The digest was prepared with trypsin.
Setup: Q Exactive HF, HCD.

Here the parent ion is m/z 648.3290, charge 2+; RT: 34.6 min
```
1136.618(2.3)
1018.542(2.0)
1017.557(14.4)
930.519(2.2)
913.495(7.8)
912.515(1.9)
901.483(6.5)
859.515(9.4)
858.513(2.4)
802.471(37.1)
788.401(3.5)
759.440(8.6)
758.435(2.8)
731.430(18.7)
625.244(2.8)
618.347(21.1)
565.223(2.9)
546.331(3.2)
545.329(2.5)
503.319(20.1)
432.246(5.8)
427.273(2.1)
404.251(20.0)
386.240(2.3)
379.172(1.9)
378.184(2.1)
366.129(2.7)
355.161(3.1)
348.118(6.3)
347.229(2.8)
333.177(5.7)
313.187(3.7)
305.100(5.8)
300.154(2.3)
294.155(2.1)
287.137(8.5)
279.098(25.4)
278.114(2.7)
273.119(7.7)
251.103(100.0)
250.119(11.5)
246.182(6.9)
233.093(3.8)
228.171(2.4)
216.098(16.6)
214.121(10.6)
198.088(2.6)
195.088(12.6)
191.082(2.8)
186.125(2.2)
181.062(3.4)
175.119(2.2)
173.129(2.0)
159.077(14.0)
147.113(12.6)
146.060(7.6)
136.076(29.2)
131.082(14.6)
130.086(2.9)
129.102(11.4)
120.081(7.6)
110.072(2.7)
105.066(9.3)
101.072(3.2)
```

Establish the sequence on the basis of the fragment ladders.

The precursor has m/z 648.3290 and charge 2+, which gives a neutral mass of 1294.643 Da.

y-ion series, C-terminus onward, starting at 19.018 (water plus a proton):
y1 147.113: +128.095 = K
y2 246.182: +99.069 = V
y3 347.229: +101.047 = T
y4 404.251: +57.022 = G
y5 503.319: +99.068 = V
y6 618.347: +115.028 = D
y7 731.430: +113.083 = L/I
y8 802.471: +71.041 = A
y9 930.519: +128.048 = Q
y10 1017.557: +87.038 = S
Last y ion to whole peptide (MH+): 278.09 = tentatively D + Y, or F + M, or M + M(+15.99), order unknown

For the b series, read from the N-terminus and start from a proton (1.007):
b2 279.098: +278.091 = tentatively D + Y, or F + M, or M + M(+15.99), order unknown
b3 366.129: +87.031 = S
b5 565.223: +199.094 = tentatively A + Q, order unknown

Together the steps give (278.091 Da)SQALDVGTVK, with each open stretch written as its mass. Read L as L or I.

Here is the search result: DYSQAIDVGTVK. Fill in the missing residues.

278.091: DY, 278.090 by calculation
The peptide's calculated mass is 1294.640 Da.

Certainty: near certain
Peaks accounted for: {"101.072": "immonium Q", "129.102": "y1-18", "130.086": "y1-17", "136.076": "immonium Y", "147.113": "y1", "198.088": "SQ-18 internal", "216.098": "SQ internal", "228.171": "y2-18", "246.182": "y2", "251.103": "a2", "279.098": "b2", "287.137": "SQA internal", "300.154": "AID internal", "313.187": "QAI internal", "347.229": "y3", "348.118": "b3-18", "366.129": "b3", "386.240": "y4-18", "404.251": "y4", "503.319": "y5", "565.223": "b5", "618.347": "y6", "731.430": "y7", "802.471": "y8", "912.515": "y9-18", "913.495": "y9-17", "930.519": "y9", "1017.557": "y10"}
Further peaks fit a co-eluting peptide: SANYVNVIVADK (2+, m/z 646.85): b2 159.077, b3 273.119, y3 333.177, y4 432.246, y5 545.329